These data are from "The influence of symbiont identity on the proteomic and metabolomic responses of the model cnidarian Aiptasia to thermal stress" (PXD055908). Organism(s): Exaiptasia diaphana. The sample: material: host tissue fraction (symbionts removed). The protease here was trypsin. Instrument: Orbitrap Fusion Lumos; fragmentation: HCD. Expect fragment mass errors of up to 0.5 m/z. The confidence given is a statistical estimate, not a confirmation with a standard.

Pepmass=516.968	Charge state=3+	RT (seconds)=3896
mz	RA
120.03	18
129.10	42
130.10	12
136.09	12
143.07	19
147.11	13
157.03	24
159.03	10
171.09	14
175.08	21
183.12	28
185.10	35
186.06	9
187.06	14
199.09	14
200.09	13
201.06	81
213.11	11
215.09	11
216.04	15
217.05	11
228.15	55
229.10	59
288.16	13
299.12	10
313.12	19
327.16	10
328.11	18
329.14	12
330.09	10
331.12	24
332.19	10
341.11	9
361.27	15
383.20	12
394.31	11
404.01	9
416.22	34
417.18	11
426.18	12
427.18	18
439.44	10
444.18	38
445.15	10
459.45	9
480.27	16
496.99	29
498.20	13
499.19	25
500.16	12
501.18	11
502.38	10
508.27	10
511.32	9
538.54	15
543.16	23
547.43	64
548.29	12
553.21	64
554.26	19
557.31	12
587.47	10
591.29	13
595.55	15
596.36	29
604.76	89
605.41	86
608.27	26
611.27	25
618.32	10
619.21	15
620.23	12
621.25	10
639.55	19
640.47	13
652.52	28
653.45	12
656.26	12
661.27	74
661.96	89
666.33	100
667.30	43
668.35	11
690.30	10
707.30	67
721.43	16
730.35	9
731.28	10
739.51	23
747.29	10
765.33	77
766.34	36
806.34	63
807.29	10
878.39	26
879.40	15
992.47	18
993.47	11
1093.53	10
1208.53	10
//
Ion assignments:
  666.33 y5+
  604.76 y10++
  765.33 y6+
  661.27 y11++
  553.21 y4+
  547.43 y9++
  228.15 b3+
  667.30 y5+ M+1
  129.10 b2+
  766.34 y6+ M+1
  416.22 y3+
  496.99 y8++
  878.39 y7+
  157.03 y1-H2O+
  739.51 y13++
  175.08 y1+
  554.26 y4+ M+1
  992.47 y8+
  879.40 y7+ M+1
  288.16 y2+
  557.31 b6+
  993.47 y8+ M+1
  417.18 y3+ M+1
  1093.53 y9+
  1208.53 y10+
  341.11 b4+
Proposed sequence: AGVIDTNLVLHQLR
Conf.: 0.99
Calculated monoisotopic mass: 1547.8784 Da
Cleavages seen: 13 of 13
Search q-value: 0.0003
Precursor neutral mass: 1547.882 Da
Order taken from the database: none